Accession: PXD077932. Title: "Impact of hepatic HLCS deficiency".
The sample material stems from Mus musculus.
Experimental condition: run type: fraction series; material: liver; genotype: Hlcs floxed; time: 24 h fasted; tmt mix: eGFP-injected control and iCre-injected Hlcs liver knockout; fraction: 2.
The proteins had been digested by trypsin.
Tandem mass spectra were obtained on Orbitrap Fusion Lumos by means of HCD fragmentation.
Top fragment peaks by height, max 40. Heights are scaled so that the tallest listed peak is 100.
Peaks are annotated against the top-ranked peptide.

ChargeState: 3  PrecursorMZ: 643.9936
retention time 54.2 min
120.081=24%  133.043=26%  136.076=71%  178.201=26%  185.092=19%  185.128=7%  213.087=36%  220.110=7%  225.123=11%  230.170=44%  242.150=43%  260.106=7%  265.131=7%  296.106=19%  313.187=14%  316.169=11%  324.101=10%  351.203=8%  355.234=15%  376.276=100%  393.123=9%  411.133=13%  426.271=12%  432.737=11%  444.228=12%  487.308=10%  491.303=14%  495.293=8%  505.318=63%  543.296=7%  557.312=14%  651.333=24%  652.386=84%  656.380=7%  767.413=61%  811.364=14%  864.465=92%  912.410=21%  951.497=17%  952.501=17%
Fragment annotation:
376.276 → y1 +K[TMT6plex]
505.318 → y2 +E
652.386 → y3 +F
767.413 → y4 +D
864.465 → y5 +P
432.737 → y5²⁺
951.497 → y6 +S
242.150 → b2 +IQ
355.234 → b3 +L
426.271 → b4 +A
557.312 → b5 +M
656.380 → b6 +V
487.308 → y2-H2O
225.123 → b2-NH3
185.092 → internal-SP
185.128 → internal-LA
213.087 → internal-PD
260.106 → internal-VC[Carbamidomethyl]
296.106 → internal-C[Carbamidomethyl]Y-CO
313.187 → internal-QLA
316.169 → internal-LAM
324.101 → internal-C[Carbamidomethyl]Y
393.123 → internal-C[Carbamidomethyl]YS-H2O
411.133 → internal-C[Carbamidomethyl]YS
444.228 → internal-QLAM
120.081 → imm F
133.043 → imm C(cam)
136.076 → imm Y
230.170 → whole tag
952.501 → y6 M+1
Best match: IQLAMVC[Carbamidomethyl]YSPDFEK[TMT6plex] (confidence 99%)
Modifications: carbamidomethylation on C7 and a TMT 6/10/11-plex tag on K14
Formula: C84[13C]4H137N18[15N]O25S2
Backbone bonds with an ion: 11 of 13
Protein match: Glutathione S-transferase Mu 2 (Gstm2, P15626)
Residues: 109-122
Taxon: Mus musculus
Observed mass: 1928.959 Da
Order not fixed by the main ion series: I1-Q2, C7-Y8